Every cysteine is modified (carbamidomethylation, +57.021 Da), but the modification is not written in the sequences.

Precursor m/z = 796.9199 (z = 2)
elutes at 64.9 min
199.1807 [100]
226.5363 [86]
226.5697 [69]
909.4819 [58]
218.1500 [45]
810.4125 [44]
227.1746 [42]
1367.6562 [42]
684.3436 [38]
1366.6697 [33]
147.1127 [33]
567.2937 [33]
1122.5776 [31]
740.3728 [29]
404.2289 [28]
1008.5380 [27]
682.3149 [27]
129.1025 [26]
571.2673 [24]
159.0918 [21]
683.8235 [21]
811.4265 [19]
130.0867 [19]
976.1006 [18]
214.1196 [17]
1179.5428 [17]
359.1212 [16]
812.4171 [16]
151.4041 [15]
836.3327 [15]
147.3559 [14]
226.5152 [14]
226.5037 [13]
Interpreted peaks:
147.1127 y1 +K
218.1500 y2 +A
404.2289 y3 +W
567.2937 y4 +Y
682.3149 y5 +D
810.4125 y6 +K
909.4819 y7 +V
1008.5380 y8 +V
1122.5776 y9 +N
1366.6697 y11 +DE
683.8235 y11^2+
740.3728 y12^2+ +L
227.1746 b2 +IL
684.3436 b6
129.1025 y1-H2O
130.0867 y1-NH3
199.1807 a2
214.1196 int. NV
359.1212 int. DEN
159.0918 imm. W
Top candidate: ILDENVVKDYWAK (99%)
Theoretical neutral mass: 1591.8246 Da; Precursor error: +0.4 ppm; Matched intensity: 66%; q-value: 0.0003; Observed mass: 1591.825 Da; Order not shown by the fragments: D3-E4

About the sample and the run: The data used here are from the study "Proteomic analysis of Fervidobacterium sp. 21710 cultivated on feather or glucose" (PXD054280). Sample details: organism: Fervidobacterium sp; strain: DSM 21710; genome: CP126500. Protease used: trypsin. The peptides were measured on Orbitrap Exploris 480.